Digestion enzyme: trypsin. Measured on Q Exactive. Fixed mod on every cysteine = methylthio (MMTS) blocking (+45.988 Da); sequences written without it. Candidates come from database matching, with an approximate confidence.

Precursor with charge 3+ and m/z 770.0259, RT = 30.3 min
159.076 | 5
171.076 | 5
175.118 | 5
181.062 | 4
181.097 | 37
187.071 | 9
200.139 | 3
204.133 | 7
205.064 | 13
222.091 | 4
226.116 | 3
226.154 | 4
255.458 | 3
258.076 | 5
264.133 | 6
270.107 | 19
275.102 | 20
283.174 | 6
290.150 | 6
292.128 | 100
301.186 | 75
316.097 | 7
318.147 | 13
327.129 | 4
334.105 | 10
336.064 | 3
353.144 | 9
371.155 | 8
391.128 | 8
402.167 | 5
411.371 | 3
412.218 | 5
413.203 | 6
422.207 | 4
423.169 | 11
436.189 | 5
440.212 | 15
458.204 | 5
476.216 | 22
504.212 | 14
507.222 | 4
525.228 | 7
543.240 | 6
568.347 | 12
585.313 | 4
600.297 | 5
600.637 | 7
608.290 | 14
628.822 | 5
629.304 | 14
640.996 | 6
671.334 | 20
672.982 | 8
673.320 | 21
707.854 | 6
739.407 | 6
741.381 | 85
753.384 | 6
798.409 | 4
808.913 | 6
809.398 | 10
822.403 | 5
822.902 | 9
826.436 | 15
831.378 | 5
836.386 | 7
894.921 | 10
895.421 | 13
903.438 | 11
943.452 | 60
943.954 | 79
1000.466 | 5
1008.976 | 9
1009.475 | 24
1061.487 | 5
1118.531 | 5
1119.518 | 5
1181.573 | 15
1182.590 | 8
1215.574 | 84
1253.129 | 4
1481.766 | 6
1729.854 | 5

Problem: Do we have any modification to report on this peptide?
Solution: No modifications to list.

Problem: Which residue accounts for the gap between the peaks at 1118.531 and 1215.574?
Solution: Gap: 97.043 | Match: proline (P) | Residue mass: 97.053

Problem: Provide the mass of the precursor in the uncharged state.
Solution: In daltons, 2307.056, from (m/z − 1.00728) × 3.

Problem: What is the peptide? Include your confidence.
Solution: YQMPGDTTAKPGPGAYSPENAR (prob. 99%)

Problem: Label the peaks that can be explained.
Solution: 292.128 b2 | 1215.574 y12 | 943.954 y19++ M+1 | 301.186 internal TAK | 943.452 y19++ | 476.216 internal PGAYS | 673.320 y6 | 275.102 b2-NH3 | 270.107 internal PGD | 608.290 y12++ | 629.304 y19+++ | 895.421 y18++ M+1 | 423.169 b3 | 894.921 y18++ | 1008.976 y20++ | 371.155 internal PGDT | 672.982 y20+++ | 836.386 y7 | 264.133 a2 | 707.854 y14++ | 543.240 internal PGDTTA | 283.174 internal KPG | 808.913 y16++ | 1061.487 y10 | 1000.466 y20-NH3++ | 1118.531 y11 | 175.118 y1 | 226.116 internal PGA